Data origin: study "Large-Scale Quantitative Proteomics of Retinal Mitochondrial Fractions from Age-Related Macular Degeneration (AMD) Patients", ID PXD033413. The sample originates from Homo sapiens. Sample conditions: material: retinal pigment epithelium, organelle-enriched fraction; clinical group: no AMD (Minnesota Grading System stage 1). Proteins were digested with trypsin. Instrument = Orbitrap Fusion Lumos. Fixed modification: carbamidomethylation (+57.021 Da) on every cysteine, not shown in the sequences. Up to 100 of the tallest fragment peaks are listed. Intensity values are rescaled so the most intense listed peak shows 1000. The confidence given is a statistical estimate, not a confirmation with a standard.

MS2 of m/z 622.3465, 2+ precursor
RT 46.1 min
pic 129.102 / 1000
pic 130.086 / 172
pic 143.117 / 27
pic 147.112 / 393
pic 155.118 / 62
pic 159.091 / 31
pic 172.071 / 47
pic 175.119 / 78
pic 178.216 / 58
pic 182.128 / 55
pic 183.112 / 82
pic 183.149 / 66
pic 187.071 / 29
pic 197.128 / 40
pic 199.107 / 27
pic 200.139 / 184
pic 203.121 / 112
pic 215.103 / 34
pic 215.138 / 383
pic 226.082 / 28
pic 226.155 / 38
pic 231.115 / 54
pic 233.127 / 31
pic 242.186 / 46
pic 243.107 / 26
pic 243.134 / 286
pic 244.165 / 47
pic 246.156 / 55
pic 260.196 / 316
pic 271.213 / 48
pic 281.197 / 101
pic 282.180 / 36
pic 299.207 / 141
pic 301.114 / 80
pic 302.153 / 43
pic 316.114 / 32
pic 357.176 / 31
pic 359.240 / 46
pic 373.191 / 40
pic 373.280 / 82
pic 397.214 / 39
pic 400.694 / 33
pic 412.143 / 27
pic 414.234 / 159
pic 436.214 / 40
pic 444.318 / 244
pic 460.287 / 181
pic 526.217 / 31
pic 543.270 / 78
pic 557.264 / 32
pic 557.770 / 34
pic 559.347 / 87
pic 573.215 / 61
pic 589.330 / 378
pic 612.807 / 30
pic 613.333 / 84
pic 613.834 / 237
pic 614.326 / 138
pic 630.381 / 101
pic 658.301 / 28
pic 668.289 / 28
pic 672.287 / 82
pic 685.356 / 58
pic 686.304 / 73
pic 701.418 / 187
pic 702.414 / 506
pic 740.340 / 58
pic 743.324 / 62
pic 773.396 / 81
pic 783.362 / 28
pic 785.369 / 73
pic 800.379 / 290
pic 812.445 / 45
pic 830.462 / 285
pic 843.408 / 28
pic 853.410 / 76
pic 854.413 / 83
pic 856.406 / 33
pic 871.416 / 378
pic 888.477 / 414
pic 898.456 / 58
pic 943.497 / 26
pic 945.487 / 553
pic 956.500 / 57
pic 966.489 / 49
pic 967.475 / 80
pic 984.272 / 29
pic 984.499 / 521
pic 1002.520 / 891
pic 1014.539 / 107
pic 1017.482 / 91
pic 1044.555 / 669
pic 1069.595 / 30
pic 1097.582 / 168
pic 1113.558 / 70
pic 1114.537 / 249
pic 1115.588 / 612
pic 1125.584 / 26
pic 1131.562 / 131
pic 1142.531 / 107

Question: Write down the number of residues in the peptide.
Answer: Residues: 12.

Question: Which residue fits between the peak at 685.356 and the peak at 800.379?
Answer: Spacing 115.023 -> aspartate (D), residue mass 115.027.

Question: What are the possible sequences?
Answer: KAVDEAADALLK
Confidence in the match: 99%

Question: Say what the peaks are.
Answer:
129.102	y1-H2O
130.086	y1-NH3
147.112	y1
182.128	b2-H2O
183.112	b2-NH3
187.071	internal AD
200.139	b2
215.103	internal VD
242.186	y2-H2O
260.196	y2
271.213	a3
281.197	b3-H2O
282.180	b3-NH3
299.207	b3
316.114	internal DEA
373.280	y3
400.694	b8++
414.234	b4
436.214	b9++
444.318	y4
559.347	y5
613.834	precursor-NH3++
630.381	y6
685.356	b7
701.418	y7
800.379	b8
812.445	y8-H2O
830.462	y8
853.410	b9-H2O
854.413	b9-H2O M+1
871.416	b9
945.487	y9
956.500	a10
966.489	b10-H2O
967.475	b10-NH3
984.499	b10
1044.555	y10
1097.582	b11
1115.588	y11
Likely interfering peptide: LENGEIETIAR, charge 2, m/z 622.83; its peaks: y1 175.119, b2 243.134, y2 246.156, b3 357.176, y3 359.240, y4 460.287, y5 589.330, y6 702.414, b7 785.369, y8 888.477, y9 1002.520, y10 1131.562